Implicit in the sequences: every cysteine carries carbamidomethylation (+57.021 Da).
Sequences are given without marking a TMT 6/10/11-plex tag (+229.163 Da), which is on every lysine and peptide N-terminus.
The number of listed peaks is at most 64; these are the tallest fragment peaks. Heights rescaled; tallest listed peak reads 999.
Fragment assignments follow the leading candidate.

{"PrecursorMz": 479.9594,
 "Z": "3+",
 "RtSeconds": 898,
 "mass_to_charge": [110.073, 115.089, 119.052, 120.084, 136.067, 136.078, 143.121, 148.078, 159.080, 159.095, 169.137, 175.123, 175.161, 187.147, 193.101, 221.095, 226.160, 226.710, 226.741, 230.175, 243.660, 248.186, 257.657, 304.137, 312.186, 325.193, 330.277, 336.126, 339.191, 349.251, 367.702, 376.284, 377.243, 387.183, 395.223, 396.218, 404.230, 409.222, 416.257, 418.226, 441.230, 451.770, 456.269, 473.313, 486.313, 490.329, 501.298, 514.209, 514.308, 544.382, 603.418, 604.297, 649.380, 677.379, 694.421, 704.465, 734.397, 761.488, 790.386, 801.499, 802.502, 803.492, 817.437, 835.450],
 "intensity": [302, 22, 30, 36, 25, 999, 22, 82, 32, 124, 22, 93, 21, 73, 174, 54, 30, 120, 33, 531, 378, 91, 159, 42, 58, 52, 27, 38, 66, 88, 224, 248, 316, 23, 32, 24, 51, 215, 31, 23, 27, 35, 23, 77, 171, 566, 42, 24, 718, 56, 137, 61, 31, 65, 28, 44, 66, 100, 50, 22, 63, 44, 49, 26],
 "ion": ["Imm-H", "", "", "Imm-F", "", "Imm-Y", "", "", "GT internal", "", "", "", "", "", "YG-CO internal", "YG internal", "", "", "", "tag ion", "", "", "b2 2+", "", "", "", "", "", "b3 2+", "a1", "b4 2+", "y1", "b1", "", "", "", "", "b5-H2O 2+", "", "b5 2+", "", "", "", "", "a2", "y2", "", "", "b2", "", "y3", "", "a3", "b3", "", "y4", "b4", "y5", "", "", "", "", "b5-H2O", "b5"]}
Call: FHYGTINK - confident
Molecular formula: C62[13C]8H106N14[15N]2O16; Calculated monoisotopic mass: 1436.8182 Da; Error: +26.5 ppm; Intensity explained: 72%; Cleavages seen: 7 of 7; Residues the ladder does not order: none

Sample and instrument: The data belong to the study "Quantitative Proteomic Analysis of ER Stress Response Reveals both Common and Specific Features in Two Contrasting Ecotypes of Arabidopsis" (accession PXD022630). The sample analysed here came from Arabidopsis thaliana. Sample details: material: whole seedlings. Peptides were produced with trypsin as the protease. Mass spectrometer Q Exactive, fragmentation HCD.